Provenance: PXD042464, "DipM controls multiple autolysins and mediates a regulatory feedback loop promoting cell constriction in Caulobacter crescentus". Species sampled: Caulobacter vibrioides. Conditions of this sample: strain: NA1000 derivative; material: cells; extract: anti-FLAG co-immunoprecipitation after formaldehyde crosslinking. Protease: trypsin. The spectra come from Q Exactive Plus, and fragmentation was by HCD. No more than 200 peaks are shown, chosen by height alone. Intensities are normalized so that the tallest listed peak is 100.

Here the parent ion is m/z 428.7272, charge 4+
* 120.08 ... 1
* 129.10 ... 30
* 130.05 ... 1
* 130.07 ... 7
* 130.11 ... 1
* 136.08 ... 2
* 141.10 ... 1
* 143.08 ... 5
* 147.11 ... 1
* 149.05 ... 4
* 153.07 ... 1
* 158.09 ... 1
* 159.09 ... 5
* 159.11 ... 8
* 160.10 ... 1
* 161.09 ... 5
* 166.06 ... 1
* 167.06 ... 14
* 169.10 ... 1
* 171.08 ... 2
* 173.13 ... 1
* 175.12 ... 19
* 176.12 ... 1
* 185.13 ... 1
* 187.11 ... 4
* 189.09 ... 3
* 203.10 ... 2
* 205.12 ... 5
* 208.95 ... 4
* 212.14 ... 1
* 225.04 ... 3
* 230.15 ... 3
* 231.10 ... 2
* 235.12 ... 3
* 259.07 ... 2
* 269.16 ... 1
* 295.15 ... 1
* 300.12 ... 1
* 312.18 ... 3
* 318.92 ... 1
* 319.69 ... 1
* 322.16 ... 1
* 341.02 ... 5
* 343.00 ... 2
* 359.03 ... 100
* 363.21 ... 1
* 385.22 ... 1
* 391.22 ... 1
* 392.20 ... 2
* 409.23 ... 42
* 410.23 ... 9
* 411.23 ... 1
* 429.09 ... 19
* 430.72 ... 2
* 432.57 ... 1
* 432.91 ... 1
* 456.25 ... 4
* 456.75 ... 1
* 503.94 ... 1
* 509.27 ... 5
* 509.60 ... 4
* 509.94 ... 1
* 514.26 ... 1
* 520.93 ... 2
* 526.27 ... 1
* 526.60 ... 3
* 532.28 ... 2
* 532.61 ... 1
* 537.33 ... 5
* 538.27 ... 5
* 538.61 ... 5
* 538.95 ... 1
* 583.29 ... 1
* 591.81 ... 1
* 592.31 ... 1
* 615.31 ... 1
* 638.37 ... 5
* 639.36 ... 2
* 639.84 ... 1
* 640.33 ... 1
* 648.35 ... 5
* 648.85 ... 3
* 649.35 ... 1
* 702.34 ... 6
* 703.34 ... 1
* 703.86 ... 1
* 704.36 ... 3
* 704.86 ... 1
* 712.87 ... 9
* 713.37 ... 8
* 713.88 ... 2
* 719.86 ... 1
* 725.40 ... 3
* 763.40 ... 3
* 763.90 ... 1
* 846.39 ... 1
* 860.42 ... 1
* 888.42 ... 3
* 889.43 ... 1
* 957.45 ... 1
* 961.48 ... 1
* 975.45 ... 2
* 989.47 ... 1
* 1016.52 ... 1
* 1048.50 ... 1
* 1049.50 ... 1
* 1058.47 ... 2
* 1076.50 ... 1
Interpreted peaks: y1 at 175.12 | y2 at 312.18 | y3 at 409.23 | y3(2+) at 205.12 | y4 at 537.33 | y4(2+) at 269.16 | y5 at 638.37 | y5(2+) at 319.69 | y6 at 725.40 | y6(2+) at 363.21 | y7(2+) at 456.25 | y9(2+) at 591.81 | y10(2+) at 648.35 | y10(3+) at 432.57 | y11(2+) at 712.87 | y12(2+) at 763.40 | y12(3+) at 509.27 | y13(3+) at 538.27 | b2 at 187.11 | y1-17 at 158.09 | y2-17 at 295.15 | y3-18 at 391.22 | y3-17 at 392.20 | y9-17(2+) at 583.29 | y10-17(2+) at 639.84 | y11-18(2+) at 703.86 | y11-17(2+) at 704.36 | b2-18 at 169.10 | a2 at 159.11 | int(ELRD) at 514.26 | immonium W at 159.09 | immonium W M+1 at 160.10 | y1 M+1 at 176.12 | y3 M+1 at 410.23 | y3 M+2 at 411.23 | y10(3+) M+1 at 432.91 | y7(2+) M+1 at 456.75 | y12(3+) M+1 at 509.60 | y12(3+) M+2 at 509.94 | y9(2+) M+1 at 592.31 | y10(2+) M+1 at 648.85 | y11(2+) M+1 at 713.37 | y11(2+) M+2 at 713.88 | y12(2+) M+1 at 763.90
Hits:
1) VSTELRDWSTKPHR, 99%
Molecular formula: C74H118N24O23 | Share of listed intensity explained: 39% | Bond coverage: 12 of 13 | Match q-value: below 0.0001 | Source protein: Lipoprotein (CCNA_03167, A0A0H3CCJ3) | Organism: Caulobacter vibrioides | Observed mass: 1710.880 Da | Order taken from the database: R6-D7